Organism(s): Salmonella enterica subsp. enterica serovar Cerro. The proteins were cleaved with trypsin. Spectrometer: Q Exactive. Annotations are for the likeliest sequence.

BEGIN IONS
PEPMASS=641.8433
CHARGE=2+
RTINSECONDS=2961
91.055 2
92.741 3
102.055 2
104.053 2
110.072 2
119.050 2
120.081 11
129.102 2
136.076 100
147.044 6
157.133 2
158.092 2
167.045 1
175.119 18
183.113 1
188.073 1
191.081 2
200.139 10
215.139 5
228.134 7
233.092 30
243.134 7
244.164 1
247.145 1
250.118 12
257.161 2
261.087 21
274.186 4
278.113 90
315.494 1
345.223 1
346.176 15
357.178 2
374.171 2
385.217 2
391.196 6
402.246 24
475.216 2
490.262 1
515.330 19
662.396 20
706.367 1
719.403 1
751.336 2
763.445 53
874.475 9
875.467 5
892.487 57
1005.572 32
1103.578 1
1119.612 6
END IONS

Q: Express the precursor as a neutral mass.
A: Neutral mass = 2 × (m/z − 1.00728) = 1281.672 Da.

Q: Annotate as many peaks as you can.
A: 175.119: y1, 274.186: y2, 345.223: y3, 402.246: y4, 515.330: y5, 662.396: y6, 763.445: y7, 892.487: y8, 1005.572: y9, 1119.612: y10, 278.113: b2, 391.196: b3, 158.092: y1-17, 257.161: y2-17, 385.217: y4-17, 874.475: y8-18, 875.467: y8-17, 261.087: b2-17, 374.171: b3-17, 751.336: b6-17, 250.118: a2, 200.139: internal NI-28, 215.139: internal IE-28, 228.134: internal NI, 243.134: internal IE, 357.178: internal NIE, 102.055: Imm-E, 120.081: Imm-F, 136.076: Imm-Y

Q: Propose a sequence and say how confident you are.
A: {"YNIETFLGAVR": "near certain"}

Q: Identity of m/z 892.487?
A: mz=892.487; ion=y8; description=the last 8 residues (ETFLGAVR), charge 1+

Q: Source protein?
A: Dual-specificity RNA methyltransferase RlmN (rlmN, Q8ZN52, Salmonella typhimurium), residues 256 to 266; the same sequence is also encoded elsewhere (other genes: 5).